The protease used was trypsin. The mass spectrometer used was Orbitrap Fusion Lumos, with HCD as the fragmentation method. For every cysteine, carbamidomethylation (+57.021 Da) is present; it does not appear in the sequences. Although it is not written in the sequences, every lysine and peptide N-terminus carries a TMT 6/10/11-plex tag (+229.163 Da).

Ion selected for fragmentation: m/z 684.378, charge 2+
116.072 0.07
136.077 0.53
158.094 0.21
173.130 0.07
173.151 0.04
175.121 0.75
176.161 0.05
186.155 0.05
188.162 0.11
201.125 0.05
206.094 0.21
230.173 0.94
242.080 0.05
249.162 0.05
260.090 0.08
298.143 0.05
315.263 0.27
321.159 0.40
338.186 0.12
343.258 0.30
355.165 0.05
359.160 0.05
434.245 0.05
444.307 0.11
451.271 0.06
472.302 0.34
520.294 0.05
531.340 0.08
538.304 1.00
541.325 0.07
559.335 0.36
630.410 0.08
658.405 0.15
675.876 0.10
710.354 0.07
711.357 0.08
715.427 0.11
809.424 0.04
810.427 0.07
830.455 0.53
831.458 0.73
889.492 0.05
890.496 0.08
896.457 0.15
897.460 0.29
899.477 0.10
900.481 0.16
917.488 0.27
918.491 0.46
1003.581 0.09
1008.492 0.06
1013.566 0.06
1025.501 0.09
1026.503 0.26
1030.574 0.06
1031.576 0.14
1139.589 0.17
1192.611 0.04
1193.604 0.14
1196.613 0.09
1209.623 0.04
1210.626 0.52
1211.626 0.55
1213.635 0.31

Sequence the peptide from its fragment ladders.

The neutral mass of the precursor (m/z 684.378, 2+) is 1366.741 Da.

In the y series, reading runs from the C-terminus and begins at water plus a proton (19.018):
y1 175.121: +156.103 = R
y2 338.186: +163.065 = Y
y3 451.271: +113.085 = L/I
y4 538.304: +87.033 = S
y6 710.354: +172.050 = a gap that fits D + G (order open)
y7 809.424: +99.070 = V
y8 896.457: +87.033 = S
y9 1025.501: +129.044 = E
Step from the final y ion to the whole peptide (MH+): 342.25 = L/I with the terminal +229.16

b-ion series, N-terminus onward, starting at 1.007 (a proton):
b1 343.258: +342.251 = L/I with the terminal +229.16
b2 472.302: +129.044 = E
b3 559.335: +87.033 = S
b4 658.405: +99.070 = V
b5 715.427: +57.022 = G
b6 830.455: +115.028 = D
b7 917.488: +87.033 = S
b8 1030.574: +113.086 = L/I
Beyond the last b ion, up to the whole peptide (MH+, less water): 319.16 = a gap that fits R + Y (order open)

The peptide LESVGDSLYR is the match, with a theoretical mass of 1366.730 Da. Telling L from I takes more than these masses.

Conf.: confident, 99%
Fragment annotation:
175.121 → y1 +R
338.186 → y2 +Y
451.271 → y3 +L
538.304 → y4 +S
710.354 → y6 +GD
809.424 → y7 +V
896.457 → y8 +S
1025.501 → y9 +E
343.258 → b1 +L
472.302 → b2 +E
559.335 → b3 +S
658.405 → b4 +V
715.427 → b5 +G
830.455 → b6 +D
917.488 → b7 +S
1030.574 → b8 +L
158.094 → y1-NH3
321.159 → y2-NH3
434.245 → y3-NH3
520.294 → y4-H2O
541.325 → b3-H2O
899.477 → b7-H2O
315.263 → a1
444.307 → a2
531.340 → a3
630.410 → a4
889.492 → a7
173.130 → internal-SL-CO
201.125 → internal-SL
242.080 → internal-GDS-H2O
260.090 → internal-GDS
359.160 → internal-SVGD
136.077 → imm(Y)
230.173 → whole tag